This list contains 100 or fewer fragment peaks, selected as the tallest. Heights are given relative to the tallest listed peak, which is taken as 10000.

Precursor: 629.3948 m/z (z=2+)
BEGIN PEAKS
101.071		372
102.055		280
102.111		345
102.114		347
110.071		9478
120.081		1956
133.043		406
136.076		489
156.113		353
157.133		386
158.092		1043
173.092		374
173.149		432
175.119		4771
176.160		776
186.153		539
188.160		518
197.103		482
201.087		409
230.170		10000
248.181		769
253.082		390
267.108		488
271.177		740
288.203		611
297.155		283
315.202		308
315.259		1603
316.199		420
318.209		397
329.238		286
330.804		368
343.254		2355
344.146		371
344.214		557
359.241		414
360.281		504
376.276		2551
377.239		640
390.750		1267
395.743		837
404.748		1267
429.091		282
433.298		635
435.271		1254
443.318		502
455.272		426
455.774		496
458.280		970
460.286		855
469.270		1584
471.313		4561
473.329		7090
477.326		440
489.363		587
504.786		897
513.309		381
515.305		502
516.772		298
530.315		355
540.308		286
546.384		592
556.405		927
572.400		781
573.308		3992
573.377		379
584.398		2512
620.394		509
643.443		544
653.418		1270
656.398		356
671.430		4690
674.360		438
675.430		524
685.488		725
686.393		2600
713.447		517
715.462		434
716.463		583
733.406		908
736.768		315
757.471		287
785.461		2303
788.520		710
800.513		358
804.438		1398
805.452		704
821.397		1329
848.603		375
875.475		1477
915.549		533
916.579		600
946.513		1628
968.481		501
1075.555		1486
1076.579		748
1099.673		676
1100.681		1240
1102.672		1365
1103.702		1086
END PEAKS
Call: [+229.1629]-IDDLVPK[+229.1629] - 99%
Mods: a TMT 6/10/11-plex tag on the N-terminus and a TMT 6/10/11-plex tag on K7; Chemical formula: C52[13C]8H102N10[15N]2O16; Calculated mass: 1256.7746 Da; Protein's organism: Rattus norvegicus; Neutral mass: 1256.775 Da; Residues the ladder does not order: none
Identified fragments: 230.170 -> cleaved tag | 315.259 -> a1 | 343.254 -> b1 | 344.146 -> int(DDL) | 376.276 -> y1 | 458.280 -> b2 | 473.329 -> y2 | 572.400 -> y3 | 573.308 -> b3 | 620.394 -> precursor-H2O^2+ | 685.488 -> y4 | 686.393 -> b4 | 757.471 -> a5 | 785.461 -> b5 | 800.513 -> y5

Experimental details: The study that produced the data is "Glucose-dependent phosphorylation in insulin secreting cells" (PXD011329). Species sampled: Rattus norvegicus. Recorded for this sample: strain: INS-1E; material: cell lysate; medium: Krebs-Ringer bicarbonate HEPES buffer; multiplexed conditions: high glucose 16.7 mM and low glucose 2.5 mM at 5, 30 and 60 min. Digestion protease: trypsin. The mass spectrometer was LTQ Orbitrap Elite.